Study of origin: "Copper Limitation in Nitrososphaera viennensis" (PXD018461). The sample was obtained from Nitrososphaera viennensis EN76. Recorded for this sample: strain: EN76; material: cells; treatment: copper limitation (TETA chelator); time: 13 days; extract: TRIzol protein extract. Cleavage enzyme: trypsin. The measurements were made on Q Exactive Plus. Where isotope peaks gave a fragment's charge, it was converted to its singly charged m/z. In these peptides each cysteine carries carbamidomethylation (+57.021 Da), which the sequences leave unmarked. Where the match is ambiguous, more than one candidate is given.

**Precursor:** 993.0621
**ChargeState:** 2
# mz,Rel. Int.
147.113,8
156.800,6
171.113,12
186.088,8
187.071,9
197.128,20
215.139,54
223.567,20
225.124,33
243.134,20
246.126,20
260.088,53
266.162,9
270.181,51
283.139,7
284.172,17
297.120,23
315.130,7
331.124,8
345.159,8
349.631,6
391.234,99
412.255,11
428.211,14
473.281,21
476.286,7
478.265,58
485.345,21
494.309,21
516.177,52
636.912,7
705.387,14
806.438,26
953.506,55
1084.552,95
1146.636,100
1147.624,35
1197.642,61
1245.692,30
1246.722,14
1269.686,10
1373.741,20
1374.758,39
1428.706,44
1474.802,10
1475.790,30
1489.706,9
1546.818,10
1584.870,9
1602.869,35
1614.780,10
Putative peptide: VAVIGATGAVGQEFIVALNR (highly likely)
Formula: C89H149N25O26 | Theoretical neutral mass: 1984.1106 Da | Precursor error: -0.5 ppm | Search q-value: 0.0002 | Organism: Nitrososphaera viennensis | Measured neutral mass: 1984.110 Da | Order not shown by the fragments: V1-A2, G5-A6, G8-A9, G11-V16, A17-R20
Annotated peaks: 171.113 -> b2, 270.181 -> b3, 297.120 -> GQE-H2O internal, 315.130 -> GQE internal, 473.281 -> y4, 1146.636 -> y10, 1245.692 -> y11, 1373.741 -> y13, 1474.802 -> y14, 1584.870 -> y16-H2O, 1602.869 -> y16